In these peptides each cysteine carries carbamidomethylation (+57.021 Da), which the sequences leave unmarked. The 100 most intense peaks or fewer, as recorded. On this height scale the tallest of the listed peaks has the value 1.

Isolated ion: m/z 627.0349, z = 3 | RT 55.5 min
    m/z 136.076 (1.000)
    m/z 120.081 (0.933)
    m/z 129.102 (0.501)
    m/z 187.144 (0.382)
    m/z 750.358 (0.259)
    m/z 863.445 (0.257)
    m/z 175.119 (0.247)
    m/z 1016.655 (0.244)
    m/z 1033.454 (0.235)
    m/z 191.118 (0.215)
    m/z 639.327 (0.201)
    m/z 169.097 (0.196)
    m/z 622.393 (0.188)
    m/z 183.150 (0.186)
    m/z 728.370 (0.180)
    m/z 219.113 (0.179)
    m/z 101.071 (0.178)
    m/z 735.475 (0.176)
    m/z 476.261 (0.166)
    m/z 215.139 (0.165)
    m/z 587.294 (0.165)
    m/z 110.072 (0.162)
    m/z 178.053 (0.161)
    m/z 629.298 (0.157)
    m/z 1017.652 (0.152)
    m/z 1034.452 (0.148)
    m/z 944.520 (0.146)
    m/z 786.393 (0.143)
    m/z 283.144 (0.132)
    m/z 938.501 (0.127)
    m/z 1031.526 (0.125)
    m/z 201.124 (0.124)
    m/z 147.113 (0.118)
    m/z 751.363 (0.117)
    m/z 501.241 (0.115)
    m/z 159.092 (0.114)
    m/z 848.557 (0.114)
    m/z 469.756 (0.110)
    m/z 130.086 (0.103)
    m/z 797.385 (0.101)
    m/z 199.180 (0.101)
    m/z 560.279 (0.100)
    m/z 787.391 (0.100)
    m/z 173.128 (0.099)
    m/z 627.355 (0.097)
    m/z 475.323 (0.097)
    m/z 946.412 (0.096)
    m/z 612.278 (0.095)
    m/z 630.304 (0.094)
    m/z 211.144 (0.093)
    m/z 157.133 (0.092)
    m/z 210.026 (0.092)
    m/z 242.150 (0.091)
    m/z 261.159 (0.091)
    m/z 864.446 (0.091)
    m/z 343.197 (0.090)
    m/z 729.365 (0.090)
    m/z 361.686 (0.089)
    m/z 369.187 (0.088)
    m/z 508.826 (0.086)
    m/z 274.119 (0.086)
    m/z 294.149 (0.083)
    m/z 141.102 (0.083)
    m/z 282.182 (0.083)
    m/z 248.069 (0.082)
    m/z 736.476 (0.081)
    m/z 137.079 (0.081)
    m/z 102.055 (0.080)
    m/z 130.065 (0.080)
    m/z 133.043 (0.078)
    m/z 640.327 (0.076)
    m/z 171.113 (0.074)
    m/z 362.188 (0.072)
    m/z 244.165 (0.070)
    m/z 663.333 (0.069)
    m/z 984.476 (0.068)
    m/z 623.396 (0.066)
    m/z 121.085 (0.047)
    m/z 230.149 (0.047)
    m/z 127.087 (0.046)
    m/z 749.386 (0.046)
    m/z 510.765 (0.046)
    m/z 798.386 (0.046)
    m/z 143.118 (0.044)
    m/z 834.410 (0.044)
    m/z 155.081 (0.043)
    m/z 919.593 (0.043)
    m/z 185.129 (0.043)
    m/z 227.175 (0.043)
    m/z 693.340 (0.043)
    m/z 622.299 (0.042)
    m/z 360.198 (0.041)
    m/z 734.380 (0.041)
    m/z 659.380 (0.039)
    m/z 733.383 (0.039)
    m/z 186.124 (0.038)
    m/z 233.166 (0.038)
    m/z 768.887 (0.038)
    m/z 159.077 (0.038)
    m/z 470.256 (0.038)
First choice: KALNCYLPAIIFVTKK (confident)
Modifications: only the fixed ones | Chemical formula: C89H147N21O21S | Calculated mass: 1878.0801 Da | Error: +1.5 ppm | Matched intensity: 41% | Backbone bonds with an ion: 9 of 15 | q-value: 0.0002 | Protein: C-C motif chemokine (CCL16, A0ABI7YZ07) | Organism: Felis catus | Residues the ladder does not order: K1-C5, V13-K15
Assignments:
147.113	y1
475.323	y4
622.393	y5
735.475	y6
848.557	y7
919.593	y8
1016.655	y9
508.826	y9^2
587.294	b5
294.149	b5^2
750.358	b6
863.445	b7
1031.526	b9
129.102	y1-H2O
130.086	y1-NH3
282.182	int. LPA
120.081	F immonium
133.043	C(cam) immonium
136.076	Y immonium
121.085	F immonium+i
137.079	Y immonium+i
623.396	y5+i
736.476	y6+i
751.363	b6+i
864.446	b7+i
1017.652	y9+i

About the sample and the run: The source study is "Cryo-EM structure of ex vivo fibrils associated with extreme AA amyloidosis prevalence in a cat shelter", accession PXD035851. The sample analysed here came from Felis catus. Sample details: strain: domestic short hair; material: kidney; health: AA amyloidosis with renal failure; setting: animal shelter. Protease used: trypsin. Instrument and fragmentation method: Q Exactive, HCD.